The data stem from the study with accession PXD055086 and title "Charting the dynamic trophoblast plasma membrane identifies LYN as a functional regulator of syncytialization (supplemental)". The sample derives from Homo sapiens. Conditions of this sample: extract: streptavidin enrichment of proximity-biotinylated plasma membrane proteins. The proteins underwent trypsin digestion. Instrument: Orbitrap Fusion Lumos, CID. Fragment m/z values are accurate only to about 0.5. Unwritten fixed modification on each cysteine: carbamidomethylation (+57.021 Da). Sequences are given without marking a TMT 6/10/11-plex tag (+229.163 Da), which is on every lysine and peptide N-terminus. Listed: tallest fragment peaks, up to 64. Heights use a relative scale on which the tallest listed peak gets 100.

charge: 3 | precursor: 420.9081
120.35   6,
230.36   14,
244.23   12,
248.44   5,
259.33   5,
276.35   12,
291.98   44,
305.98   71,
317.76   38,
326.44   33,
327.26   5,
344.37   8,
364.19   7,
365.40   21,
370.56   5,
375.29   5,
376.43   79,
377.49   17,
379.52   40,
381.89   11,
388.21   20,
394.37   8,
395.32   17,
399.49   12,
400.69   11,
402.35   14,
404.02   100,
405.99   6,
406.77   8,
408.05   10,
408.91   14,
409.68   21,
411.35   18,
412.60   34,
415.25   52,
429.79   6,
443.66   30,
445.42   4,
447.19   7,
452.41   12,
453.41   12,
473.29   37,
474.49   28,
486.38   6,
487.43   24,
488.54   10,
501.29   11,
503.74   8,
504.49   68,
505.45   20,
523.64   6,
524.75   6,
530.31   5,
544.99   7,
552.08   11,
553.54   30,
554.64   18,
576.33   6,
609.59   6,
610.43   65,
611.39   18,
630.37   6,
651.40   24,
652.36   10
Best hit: LPGIFDDVR
Confidence in the match: outside chance, 25%
Could also be: GDTSFFK isolated at M+1 [outside chance, 5%]; something else [favoured, 70%]
Observed mass: 1259.702 Da
Fragment ions, taking the likeliest candidate: 504.49 -> y(4), 651.40 -> y(5), 326.44 -> y(5)^2, 411.35 -> y(7)^2, 610.43 -> b(4), 305.98 -> b(4)^2, 379.52 -> b(5)^2, 415.25 -> precursor-18^3, 505.45 -> y(4)+i, 611.39 -> b(4)+i, 652.36 -> y(5)+i